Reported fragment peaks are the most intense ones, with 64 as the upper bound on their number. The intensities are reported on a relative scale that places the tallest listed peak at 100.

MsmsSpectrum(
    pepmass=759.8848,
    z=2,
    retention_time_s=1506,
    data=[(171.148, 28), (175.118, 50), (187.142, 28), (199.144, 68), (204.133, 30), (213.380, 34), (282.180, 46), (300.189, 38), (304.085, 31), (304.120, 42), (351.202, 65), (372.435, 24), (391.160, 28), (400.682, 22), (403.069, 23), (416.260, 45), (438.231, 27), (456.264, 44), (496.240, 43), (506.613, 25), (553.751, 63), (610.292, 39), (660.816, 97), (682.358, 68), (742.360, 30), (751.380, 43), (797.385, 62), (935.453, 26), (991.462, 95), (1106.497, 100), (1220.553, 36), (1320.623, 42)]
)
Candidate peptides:
- VVTIDGHDHEQIR [0.99]
Mods: none; Molecular formula: C64H103N21O22; Theoretical neutral mass: 1517.7587 Da; Matched intensity: 64%; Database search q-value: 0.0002; Neutral mass: 1517.755 Da
Explained peaks:
a2	171.148
y1	175.118
b2	199.144
b3-H2O	282.180
b3	300.189
y3	416.260
y8++	496.240
y9++	553.751
y10++	610.292
y11++	660.816
y5	682.358
precursor-NH3++	751.380
y6	797.385
y8	991.462
y9	1106.497
y11	1320.623

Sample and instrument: Organism: Maribacter sp. MAR_2009_72. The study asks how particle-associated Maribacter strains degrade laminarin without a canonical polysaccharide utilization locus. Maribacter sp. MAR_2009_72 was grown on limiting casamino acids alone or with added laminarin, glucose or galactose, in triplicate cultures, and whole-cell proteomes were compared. The sample: strain: MAR_2009_72 (DSM 29384); material: cells; medium: HaHa_100V with 0.3 g/L casamino acids; treatment: galactose; dose: 2 g/L; time: harvest at OD600 0.25. The proteins underwent trypsin digestion. Spectra were acquired by HCD fragmentation; the instrument was Q Exactive HF.